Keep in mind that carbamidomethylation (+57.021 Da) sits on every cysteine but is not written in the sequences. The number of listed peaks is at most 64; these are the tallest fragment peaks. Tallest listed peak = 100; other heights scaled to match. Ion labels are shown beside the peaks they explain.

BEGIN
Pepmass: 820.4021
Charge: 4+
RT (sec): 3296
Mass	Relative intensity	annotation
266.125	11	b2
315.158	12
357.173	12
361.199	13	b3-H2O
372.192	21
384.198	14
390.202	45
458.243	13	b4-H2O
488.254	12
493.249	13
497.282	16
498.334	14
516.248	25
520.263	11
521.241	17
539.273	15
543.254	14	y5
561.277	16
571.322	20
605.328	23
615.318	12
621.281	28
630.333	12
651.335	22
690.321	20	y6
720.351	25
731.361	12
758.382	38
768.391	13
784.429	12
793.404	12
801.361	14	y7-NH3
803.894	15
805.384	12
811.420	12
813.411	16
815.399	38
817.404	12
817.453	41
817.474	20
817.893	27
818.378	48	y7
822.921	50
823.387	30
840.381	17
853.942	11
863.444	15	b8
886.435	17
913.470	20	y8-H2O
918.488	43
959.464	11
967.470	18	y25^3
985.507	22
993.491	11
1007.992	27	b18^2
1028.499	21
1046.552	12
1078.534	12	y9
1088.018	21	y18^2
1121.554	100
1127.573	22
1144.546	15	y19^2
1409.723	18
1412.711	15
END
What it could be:
  HQIPSQTAQILESHTDEVWFLQFSHN[+0.9840]GK (60%)
Observed mass: 3277.579 Da

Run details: The sample derives from Arabidopsis thaliana. Digestion protease: trypsin. Recorded on maXis.